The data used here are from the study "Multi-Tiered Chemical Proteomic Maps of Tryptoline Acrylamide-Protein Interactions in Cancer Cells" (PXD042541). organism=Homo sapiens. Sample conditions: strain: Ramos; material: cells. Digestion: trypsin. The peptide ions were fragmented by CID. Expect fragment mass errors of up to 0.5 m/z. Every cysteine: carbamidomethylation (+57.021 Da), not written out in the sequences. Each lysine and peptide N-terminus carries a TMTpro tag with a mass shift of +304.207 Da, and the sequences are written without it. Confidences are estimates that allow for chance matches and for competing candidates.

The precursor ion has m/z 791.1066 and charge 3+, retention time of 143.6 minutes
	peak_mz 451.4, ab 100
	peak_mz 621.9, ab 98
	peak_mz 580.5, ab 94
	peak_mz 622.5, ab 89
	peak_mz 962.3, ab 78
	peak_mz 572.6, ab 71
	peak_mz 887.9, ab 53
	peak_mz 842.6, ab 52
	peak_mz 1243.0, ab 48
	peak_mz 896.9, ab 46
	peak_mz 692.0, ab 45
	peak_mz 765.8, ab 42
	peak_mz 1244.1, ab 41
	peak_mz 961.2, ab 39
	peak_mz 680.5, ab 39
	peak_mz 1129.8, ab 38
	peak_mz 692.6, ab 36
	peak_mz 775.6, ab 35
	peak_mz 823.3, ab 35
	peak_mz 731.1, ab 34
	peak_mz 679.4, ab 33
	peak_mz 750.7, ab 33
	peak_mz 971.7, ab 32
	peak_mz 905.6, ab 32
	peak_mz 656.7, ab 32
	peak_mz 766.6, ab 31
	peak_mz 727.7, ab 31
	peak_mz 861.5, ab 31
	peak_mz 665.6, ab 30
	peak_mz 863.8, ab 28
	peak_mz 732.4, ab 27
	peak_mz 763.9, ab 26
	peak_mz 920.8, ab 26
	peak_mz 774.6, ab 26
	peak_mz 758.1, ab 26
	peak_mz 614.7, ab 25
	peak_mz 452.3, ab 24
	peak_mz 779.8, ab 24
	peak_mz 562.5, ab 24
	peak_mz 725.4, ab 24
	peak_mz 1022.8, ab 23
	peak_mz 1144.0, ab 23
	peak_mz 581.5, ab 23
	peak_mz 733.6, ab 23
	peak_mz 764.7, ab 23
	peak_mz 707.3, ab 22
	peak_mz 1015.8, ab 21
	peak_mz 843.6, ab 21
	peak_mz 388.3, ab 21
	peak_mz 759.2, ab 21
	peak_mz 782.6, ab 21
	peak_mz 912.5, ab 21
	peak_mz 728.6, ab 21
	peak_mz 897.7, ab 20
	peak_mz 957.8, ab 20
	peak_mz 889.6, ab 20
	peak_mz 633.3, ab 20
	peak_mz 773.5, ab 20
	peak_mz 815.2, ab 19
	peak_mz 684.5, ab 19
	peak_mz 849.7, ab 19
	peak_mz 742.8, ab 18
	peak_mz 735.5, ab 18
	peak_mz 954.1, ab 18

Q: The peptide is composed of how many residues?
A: A total of 15 residues.

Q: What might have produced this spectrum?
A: LENLLQQVSAEDFEK [99%]

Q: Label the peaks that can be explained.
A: 451.4 y1, 452.3 y1 iso1, 562.5 y2-18, 572.6 b7(2+), 580.5 y2, 581.5 y2 iso1, 621.9 b8(2+), 656.7 b9-18(2+), 665.6 b9(2+), 727.7 y3, 765.8 b11(2+), 774.6 b4, 823.3 b12(2+), 842.6 y4, 843.6 y4 iso1, 887.9 b13-18(2+) or b5, 896.9 b13(2+), 961.2 b14(2+), 971.7 y5, 1015.8 b6, 1129.8 y7, 1144.0 b7, 1243.0 b8, 1244.1 b8 iso1

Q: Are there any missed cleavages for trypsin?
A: Zero missed sites.

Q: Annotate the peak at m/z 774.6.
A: The peak at m/z 774.6 belongs to b4, i.e. the first 4 residues (LENL), charge 1+.

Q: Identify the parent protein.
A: Dedicator of cytokinesis protein 8 (DOCK8, Q8NF50), residues 210 to 224.